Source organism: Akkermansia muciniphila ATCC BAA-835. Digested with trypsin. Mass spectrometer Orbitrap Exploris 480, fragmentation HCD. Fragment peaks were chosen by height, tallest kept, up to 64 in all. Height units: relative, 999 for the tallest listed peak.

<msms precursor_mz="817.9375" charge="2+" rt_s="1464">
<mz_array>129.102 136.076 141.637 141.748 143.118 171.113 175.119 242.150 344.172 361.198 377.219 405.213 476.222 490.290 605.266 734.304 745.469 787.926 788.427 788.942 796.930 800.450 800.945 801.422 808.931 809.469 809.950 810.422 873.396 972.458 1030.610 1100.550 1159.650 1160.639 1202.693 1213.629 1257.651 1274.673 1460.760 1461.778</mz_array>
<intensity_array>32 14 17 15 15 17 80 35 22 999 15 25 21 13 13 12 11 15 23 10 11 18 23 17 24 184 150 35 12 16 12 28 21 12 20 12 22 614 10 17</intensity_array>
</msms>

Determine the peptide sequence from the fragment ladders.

Neutral precursor mass: 1633.860 Da, from m/z 817.9375 at charge 2+.

Here is the y series, read from the C-terminus and starting from water plus a proton (19.018):
y1 175.119: +156.101 = R
y2 361.198: +186.079 = W
y3 476.222: +115.024 = D
y4 605.266: +129.044 = E
y5 734.304: +129.038 = E
Interval from the last y ion to the full peptide (MH+): 900.56 = unidentified residues

b ladder from the N-terminus, baseline proton = 1.007:
b2 171.113: +170.106 = a mass that would fit A + V, or G + L/I
b3 242.150: +71.037 = A
b4 405.213: +163.063 = Y
b ion 745.469: +340.256 = unidentified residues
b ion 1030.610: +285.141 = a mass that would fit E + R, or V + W
b ion 1159.650: +129.040 = E
b ion 1274.673: +115.023 = D
b ion 1460.760: +186.087 = W
Whole peptide (MH+, less water) minus the last b ion: 156.10 = R

The complement of y 734.304 lies 156.10 from b 745.469: R

Reading, N- to C-terminus: {170.106}AY{340.256}REEDWR (unresolved stretches are given as masses).

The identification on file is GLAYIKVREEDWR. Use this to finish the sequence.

GL weighs 170.106, for the gap of 170.106.
IKV weighs 340.247, for the gap of 340.256.
The peptide's calculated mass is 1633.858 Da.

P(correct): 0.99
Labelled peaks: 361.198 [y2+], 1274.673 [b11+], 175.119 [y1+], 242.150 [b3+], 1100.550 [y8-NH3+], 405.213 [b4+], 808.931 [precursor-H2O++], 1257.651 [b11-NH3+], 344.172 [y2-NH3+], 476.222 [y3+], 1159.650 [b10+], 171.113 [b2+], 972.458 [y7-NH3+], 143.118 [a2+], 377.219 [a4+], 136.076 [imm Y], 605.266 [y4+], 1213.629 [y9-NH3+], 734.304 [y5+], 873.396 [y6-NH3+], 1030.610 [b9+], 745.469 [b7+], 1460.760 [b12+]